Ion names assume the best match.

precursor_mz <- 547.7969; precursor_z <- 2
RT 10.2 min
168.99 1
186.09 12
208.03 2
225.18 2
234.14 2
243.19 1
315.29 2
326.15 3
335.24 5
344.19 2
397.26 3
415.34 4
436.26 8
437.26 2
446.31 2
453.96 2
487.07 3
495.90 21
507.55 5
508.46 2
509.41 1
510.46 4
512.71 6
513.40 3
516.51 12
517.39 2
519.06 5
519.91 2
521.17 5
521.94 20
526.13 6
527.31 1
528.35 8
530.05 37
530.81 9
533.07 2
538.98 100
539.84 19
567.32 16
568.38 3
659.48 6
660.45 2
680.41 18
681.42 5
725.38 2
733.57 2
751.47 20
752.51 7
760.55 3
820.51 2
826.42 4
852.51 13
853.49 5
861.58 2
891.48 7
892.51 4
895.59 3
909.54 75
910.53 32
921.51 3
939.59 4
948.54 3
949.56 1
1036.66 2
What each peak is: b(2) (186.09), b(3)-H2O (225.18), y(2) (234.14), b(3) (243.19), b(4)-H2O (326.15), y(3) (335.24), b(4) (344.19), b(5)-H2O (397.26), b(5) (415.34), y(4) (436.26), y(4) M+1 (437.26), b(6) (528.35), prec-H2O^2 (538.98), y(5) (567.32), y(5) M+1 (568.38), b(7) (659.48), b(7) M+1 (660.45), y(6) (680.41), y(6) M+1 (681.42), y(7) (751.47), y(7) M+1 (752.51), b(8) (760.55), y(8) (852.51), y(8) M+1 (853.49), b(9) (861.58), y(9)-H2O (891.48), y(9) (909.54), y(9) M+1 (910.53), b(10) (948.54), b(10) M+1 (949.56)
Suggested sequence: GKGTAIMTTSK (secure, 99%)
Mods: none
Chemical formula: C45H83N13O16S
Monoisotopic mass: 1093.5801 Da
Mass error: -0.8 ppm
Share of listed intensity explained: 65%
Bond coverage: 9 of 10
Observed mass: 1093.579 Da
Residues the ladder does not order: G1-K2

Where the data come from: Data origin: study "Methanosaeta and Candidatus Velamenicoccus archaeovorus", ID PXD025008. Recorded for this sample: run type: fraction series; organism: Methanosaeta and Candidatus Velamenicoccus archaeovorus (enrichment culture); material: cells; medium: methanogenic medium with limonene as carbon source; extract: 10 000 S pellet (10kS cells); fraction: gel slice 10. The enzyme used for digestion was trypsin. The instrument in this experiment was LTQ Orbitrap Velos; ions were fragmented by CID. Fragment tolerance: 0.5 m/z.